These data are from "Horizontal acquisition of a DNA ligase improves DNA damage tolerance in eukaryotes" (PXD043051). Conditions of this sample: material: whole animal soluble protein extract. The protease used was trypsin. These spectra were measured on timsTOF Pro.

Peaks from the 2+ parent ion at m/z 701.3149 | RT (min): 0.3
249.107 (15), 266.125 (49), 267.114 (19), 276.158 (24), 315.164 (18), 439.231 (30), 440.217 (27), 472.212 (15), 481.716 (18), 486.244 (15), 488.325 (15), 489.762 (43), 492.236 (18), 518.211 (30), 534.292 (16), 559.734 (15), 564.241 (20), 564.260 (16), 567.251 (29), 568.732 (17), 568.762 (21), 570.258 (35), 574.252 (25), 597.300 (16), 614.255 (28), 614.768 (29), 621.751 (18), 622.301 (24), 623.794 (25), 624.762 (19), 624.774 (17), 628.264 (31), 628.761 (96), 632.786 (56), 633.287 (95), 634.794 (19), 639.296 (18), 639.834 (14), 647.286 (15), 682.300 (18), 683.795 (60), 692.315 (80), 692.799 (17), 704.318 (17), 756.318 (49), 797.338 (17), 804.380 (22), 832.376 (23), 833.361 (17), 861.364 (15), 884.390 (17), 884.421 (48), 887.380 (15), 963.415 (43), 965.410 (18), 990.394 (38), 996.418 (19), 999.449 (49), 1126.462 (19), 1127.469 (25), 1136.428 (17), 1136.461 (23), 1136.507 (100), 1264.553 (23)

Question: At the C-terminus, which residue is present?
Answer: The residue is lysine (K).

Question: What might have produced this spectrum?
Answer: HQHDKGEMYQ(+0.98)K
Certainty: 98%
Other candidates: nothing close

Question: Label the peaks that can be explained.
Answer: 276.158 -> y2 | 570.258 -> y4 | 756.318 -> y6 | 884.421 -> y7 | 999.449 -> y8 | 1136.507 -> y9 | 568.762 -> y9++ | 1264.553 -> y10 | 632.786 -> y10++ | 266.125 -> b2 | 518.211 -> b4 | 832.376 -> b7 | 963.415 -> b8 | 1126.462 -> b9 | 628.264 -> b10++ | 804.380 -> a7 | 692.315 -> parent-H2O++ | 692.799 -> parent-NH3++ | 1127.469 -> b9 iso1